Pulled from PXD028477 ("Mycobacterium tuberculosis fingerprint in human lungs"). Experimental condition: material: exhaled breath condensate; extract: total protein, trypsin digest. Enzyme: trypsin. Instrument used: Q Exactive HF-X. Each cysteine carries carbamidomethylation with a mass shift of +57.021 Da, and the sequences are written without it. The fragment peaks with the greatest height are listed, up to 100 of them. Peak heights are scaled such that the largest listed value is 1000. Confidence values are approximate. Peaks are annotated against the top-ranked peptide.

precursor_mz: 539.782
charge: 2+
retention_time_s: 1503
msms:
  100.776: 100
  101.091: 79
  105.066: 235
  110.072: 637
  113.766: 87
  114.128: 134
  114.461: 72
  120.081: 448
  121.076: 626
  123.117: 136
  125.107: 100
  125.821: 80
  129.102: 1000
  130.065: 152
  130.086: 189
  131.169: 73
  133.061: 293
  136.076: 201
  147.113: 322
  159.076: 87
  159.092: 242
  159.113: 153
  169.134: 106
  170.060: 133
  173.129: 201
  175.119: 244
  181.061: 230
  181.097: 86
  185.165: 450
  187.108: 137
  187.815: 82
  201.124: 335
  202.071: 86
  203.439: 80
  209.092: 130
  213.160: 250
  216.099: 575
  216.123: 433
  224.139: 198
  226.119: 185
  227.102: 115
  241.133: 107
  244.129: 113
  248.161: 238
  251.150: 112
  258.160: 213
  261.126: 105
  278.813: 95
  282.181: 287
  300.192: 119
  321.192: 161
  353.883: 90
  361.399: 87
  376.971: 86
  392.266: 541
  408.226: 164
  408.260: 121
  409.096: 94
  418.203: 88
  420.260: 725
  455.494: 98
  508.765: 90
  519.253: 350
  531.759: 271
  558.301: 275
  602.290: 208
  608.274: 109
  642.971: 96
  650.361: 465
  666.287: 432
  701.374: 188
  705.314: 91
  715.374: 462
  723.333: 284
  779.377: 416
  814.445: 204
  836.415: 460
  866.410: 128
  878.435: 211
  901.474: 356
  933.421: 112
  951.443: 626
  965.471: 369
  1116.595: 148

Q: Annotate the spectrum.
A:
175.119  y1
418.203  y3
519.253  y4
666.287  y5
779.377  y6
878.435  y7
965.471  y8
201.124  b2
300.192  b3
602.290  y5-CH4SO
715.374  y6-CH4SO
814.445  y7-CH4SO
901.474  y8-CH4SO
282.181  b3-H2O
173.129  a2

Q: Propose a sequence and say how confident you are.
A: ISVLM(+15.99)TENR
Match confidence: 99%

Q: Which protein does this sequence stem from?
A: Conserved protein (Rv2406c, P71737, Mycobacterium tuberculosis), residues 91 to 99.

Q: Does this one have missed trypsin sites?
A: Missed cleavages: none.